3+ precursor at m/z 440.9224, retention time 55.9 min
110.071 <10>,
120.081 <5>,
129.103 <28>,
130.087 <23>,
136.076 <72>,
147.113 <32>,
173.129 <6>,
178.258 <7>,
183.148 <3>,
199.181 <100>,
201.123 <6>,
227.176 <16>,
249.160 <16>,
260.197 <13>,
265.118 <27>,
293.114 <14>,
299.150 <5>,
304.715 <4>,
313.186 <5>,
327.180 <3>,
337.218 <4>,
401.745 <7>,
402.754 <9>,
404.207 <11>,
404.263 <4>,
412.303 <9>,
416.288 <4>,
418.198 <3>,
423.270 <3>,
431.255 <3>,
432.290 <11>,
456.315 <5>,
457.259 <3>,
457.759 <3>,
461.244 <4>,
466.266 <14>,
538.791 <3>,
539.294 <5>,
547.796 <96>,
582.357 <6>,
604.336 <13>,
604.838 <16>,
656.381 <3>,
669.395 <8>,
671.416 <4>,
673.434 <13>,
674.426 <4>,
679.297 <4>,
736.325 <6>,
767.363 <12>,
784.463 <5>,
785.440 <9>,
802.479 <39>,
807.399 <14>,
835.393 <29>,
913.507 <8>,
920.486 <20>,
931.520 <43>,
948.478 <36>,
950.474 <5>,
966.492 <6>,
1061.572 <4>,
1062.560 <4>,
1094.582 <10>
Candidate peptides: {"LIYEETRGVLK": "99%"}
PTMs: none
Monoisotopic mass: 1319.7449 Da
Mass error: +0.4 ppm
Matched intensity: 68%
Species: Homo sapiens
Observed mass: 1319.745 Da
Fragment ions: 199.18 a2, 547.80 y9(2+), 136.08 imm. Y, 931.52 y8, 802.48 y7, 147.11 y1, 129.10 y1-H2O, 265.12 int. YE-CO, 130.09 y1-NH3, 604.84 y10(2+) iso1, 227.18 b2, 466.27 y8(2+), 293.11 int. YE, 673.43 y6, 260.20 y2, 604.34 y10(2+), 1094.58 y9, 785.44 y7-NH3, 913.51 y8-H2O, 401.75 y7(2+), 784.46 y7-H2O, 1061.57 b9, 416.29 y4, 337.22 y6(2+), 538.79 y9-H2O(2+), 457.76 y8-NH3(2+), 457.26 y8-H2O(2+)

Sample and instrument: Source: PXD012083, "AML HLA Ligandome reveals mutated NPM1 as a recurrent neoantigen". Source species: Homo sapiens. Conditions of this sample: clinical group: acute myeloid leukemia; extract: HLA-bound peptides (immunoprecipitation). The spectra come from peptides that were not subjected to protease digestion. The spectra were recorded with HCD fragmentation.